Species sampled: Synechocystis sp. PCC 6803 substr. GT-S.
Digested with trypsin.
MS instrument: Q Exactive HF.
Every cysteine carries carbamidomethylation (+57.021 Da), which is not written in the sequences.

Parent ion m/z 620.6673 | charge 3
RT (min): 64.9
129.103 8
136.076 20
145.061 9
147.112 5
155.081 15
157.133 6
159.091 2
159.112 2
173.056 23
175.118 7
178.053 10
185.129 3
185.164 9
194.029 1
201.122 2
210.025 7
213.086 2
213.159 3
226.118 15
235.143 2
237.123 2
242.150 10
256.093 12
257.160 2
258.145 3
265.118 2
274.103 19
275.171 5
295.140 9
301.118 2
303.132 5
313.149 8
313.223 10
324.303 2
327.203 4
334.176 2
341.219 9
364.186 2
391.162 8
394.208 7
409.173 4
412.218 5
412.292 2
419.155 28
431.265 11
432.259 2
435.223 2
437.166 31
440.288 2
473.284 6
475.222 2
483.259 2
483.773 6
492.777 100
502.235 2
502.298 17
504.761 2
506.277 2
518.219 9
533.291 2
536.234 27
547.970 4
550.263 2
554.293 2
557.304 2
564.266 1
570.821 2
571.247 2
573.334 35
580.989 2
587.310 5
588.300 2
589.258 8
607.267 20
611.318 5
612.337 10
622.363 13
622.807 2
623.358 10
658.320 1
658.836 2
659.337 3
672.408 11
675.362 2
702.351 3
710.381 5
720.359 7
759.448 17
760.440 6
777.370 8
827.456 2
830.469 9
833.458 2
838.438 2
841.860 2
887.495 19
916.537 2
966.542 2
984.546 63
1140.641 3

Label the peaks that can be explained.
147.11 y1 +K; 275.17 y2 +Q; 431.27 y4 +GV; 502.30 y5 +A; 573.33 y6 +A; 672.41 y7 +V; 830.47 y9 +AS; 887.50 y10 +G; 984.55 y11 +P; 492.78 y11 2+; 1140.64 y13 +GV; 570.82 y13 2+; 173.06 b1 +[Carbamyl]-E; 274.10 b2 +T; 437.17 b3 +Y; 536.23 b4 +V; 607.27 b5 +A; 720.36 b6 +L; 777.37 b7 +G; 129.10 y1-H2O; 257.16 y2-H2O; 258.15 y2-NH3; 966.54 y11-H2O; 483.77 y11-H2O 2+; 256.09 b2-H2O; 419.16 b3-H2O; 518.22 b4-H2O; 589.26 b5-H2O; 702.35 b6-H2O; 145.06 a1; 409.17 a3; 155.08 int(PG); 157.13 int(AL-CO); 185.13 int(AL); 226.12 int(PGA); 237.12 int(TY-CO); 242.15 int(ALG); 265.12 int(TY); 313.15 int(PGAS); 334.18 int(YVA); 341.22 int(VALG); 364.19 int(TYV); 412.22 int(PGASV); 435.22 int(TYVA); 483.26 int(PGASVA); 136.08 Y immonium

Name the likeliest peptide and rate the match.
[Carbamyl]-ETYVALGVPGASVAAGVQK (90%)

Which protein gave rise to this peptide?
C-phycocyanin beta subunit (cpcB, Q54714), residues 115 to 133.